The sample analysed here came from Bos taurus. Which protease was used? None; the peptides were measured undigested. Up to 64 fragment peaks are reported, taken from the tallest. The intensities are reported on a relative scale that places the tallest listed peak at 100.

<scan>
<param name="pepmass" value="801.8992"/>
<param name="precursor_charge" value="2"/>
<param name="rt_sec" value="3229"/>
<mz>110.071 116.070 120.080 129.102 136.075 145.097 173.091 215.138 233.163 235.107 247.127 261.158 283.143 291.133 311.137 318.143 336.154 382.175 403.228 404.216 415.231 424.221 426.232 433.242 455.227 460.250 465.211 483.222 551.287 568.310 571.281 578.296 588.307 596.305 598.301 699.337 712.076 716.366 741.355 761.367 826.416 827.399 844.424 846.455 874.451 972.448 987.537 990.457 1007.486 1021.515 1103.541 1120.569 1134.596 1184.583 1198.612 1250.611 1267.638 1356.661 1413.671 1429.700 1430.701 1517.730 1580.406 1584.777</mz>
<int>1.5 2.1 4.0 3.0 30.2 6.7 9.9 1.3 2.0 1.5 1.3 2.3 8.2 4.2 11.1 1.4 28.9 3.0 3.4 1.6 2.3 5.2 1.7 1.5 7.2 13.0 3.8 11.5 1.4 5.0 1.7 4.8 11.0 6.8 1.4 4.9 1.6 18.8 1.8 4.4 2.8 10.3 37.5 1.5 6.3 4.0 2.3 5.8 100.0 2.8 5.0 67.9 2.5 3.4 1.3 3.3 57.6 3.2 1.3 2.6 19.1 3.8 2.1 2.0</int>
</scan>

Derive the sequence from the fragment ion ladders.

Since the precursor at m/z 801.8992 has charge 2+, its neutral mass is 1601.784 Da.

y ladder (C-terminus first), start = water + proton (19.018):
y2 247.127: +228.109 = a gap that could be D + L/I, or E + V, or M + P
y3 403.228: +156.101 = R
y4 460.250: +57.022 = G
y5 588.307: +128.057 = Q
y6 716.366: +128.059 = Q
y7 844.424: +128.058 = Q
y8 1007.486: +163.062 = Y
y9 1120.569: +113.083 = L/I
y10 1267.638: +147.069 = F
y11 1430.701: +163.063 = Y
Last y ion to MH+: 172.09 = a gap that could be A + T

From a start of one proton (1.007), the b ions read from the N-terminal end:
b2 173.091: +172.084 = a gap that could be A + T
b3 336.154: +163.063 = Y
b4 483.222: +147.068 = F
b5 596.305: +113.083 = L/I
b? 1356.661: +760.356 = a gap, not read here
From the final b ion to the full peptide (MH+, water subtracted): 228.12 = a gap that could be D + L/I, or E + V

From these steps alone: [172.084]YFLYQQQGR[228.109]. Read L as L or I.

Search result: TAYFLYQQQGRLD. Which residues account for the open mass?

- TA: calculated 172.085, observed 172.084
- LD: calculated 228.111, observed 228.109
Whole peptide: calculated 1601.784 Da, measured 1601.784.

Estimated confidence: 0.99
Peak identities:
- imm(F), 120.080
- imm(Y), 136.075
- a(2), 145.097
- b(2), 173.091
- internal FL-CO, 233.163
- internal AY, 235.107
- y(2), 247.127
- internal FL, 261.158
- internal YF-CO, 283.143
- internal YF, 311.137
- b(3)-H2O, 318.143
- b(3), 336.154
- internal AYF, 382.175
- y(3), 403.228
- internal YFL, 424.221
- a(4), 455.227
- y(4), 460.250
- b(4)-H2O, 465.211
- b(4), 483.222
- a(5), 568.310
- y(5)-NH3, 571.281
- b(5)-H2O, 578.296
- y(5), 588.307
- b(5), 596.305
- y(6)-NH3, 699.337
- y(6), 716.366
- b(6)-H2O, 741.355
- y(7)-H2O, 826.416
- y(7)-NH3, 827.399
- y(7), 844.424
- y(8)-NH3, 990.457
- y(8), 1007.486
- y(9)-NH3, 1103.541
- y(9), 1120.569
- y(10)-NH3, 1250.611
- y(10), 1267.638
- b(11), 1356.661
- y(11)-NH3, 1413.671
- y(11), 1430.701